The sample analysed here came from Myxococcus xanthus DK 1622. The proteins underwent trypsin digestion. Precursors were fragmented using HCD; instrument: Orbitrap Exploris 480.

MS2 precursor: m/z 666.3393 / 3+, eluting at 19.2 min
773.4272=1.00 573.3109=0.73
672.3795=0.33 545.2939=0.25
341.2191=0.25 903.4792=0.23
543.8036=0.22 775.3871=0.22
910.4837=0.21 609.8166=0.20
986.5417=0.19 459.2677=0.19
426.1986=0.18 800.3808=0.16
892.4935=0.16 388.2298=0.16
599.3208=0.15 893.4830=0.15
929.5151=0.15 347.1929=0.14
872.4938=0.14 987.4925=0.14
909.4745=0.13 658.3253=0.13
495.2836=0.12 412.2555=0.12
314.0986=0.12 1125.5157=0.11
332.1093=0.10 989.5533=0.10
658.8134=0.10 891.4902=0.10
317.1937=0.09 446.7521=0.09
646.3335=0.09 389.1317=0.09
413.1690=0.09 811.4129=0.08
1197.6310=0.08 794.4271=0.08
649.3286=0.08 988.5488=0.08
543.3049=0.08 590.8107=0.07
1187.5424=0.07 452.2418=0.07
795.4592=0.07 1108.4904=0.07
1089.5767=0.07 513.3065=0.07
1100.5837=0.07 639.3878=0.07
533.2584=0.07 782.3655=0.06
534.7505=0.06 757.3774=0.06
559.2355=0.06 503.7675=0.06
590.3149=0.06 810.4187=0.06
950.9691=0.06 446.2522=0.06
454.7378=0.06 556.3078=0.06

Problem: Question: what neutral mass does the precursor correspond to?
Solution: In daltons, 1995.996, from (m/z − 1.00728) × 3.

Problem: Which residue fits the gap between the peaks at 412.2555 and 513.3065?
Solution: The observed gap, 101.0510, agrees with the residue mass of threonine (T), 101.0477.

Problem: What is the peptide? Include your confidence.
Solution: IQVATGDDPNGGVTVNAAAAR
Confidence in the match: almost certain, 99%

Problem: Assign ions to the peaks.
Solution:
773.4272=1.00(y8) 573.3109=0.73(y6)
672.3795=0.33(y7) 545.2939=0.25(none)
341.2191=0.25(b3) 903.4792=0.23(none)
543.8036=0.22(none) 775.3871=0.22(none)
910.4837=0.21(none) 609.8166=0.20(none)
986.5417=0.19(y11) 459.2677=0.19(y5)
426.1986=0.18(none) 800.3808=0.16(b8)
892.4935=0.16(none) 388.2298=0.16(y4)
599.3208=0.15(y13++) 893.4830=0.15(none)
929.5151=0.15(y10) 347.1929=0.14(none)
872.4938=0.14(y9) 987.4925=0.14(none)
909.4745=0.13(none) 658.3253=0.13(none)
495.2836=0.12(none) 412.2555=0.12(b4)
314.0986=0.12(none) 1125.5157=0.11(b12)
332.1093=0.10(none) 989.5533=0.10(none)
658.8134=0.10(none) 891.4902=0.10(none)
317.1937=0.09(y3) 446.7521=0.09(none)
646.3335=0.09(none) 389.1317=0.09(int TGDD)
413.1690=0.09(none) 811.4129=0.08(none)
1197.6310=0.08(y13) 794.4271=0.08(none)
649.3286=0.08(none) 988.5488=0.08(none)
543.3049=0.08(none) 590.8107=0.07(y13-NH3++)
1187.5424=0.07(none) 452.2418=0.07(none)
795.4592=0.07(none) 1108.4904=0.07(b12-NH3)
1089.5767=0.07(none) 513.3065=0.07(b5)
1100.5837=0.07(y12) 639.3878=0.07(none)
533.2584=0.07(none) 782.3655=0.06(b8-H2O)
534.7505=0.06(none) 757.3774=0.06(none)
559.2355=0.06(none) 503.7675=0.06(none)
590.3149=0.06(y13-H2O++) 810.4187=0.06(none)
950.9691=0.06(none) 446.2522=0.06(none)
454.7378=0.06(none) 556.3078=0.06(none)

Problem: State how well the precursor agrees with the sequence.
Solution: Computed m/z 666.3397, giving -0.7 ppm error.

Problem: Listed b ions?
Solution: b3, b4, b5, b8 and b12.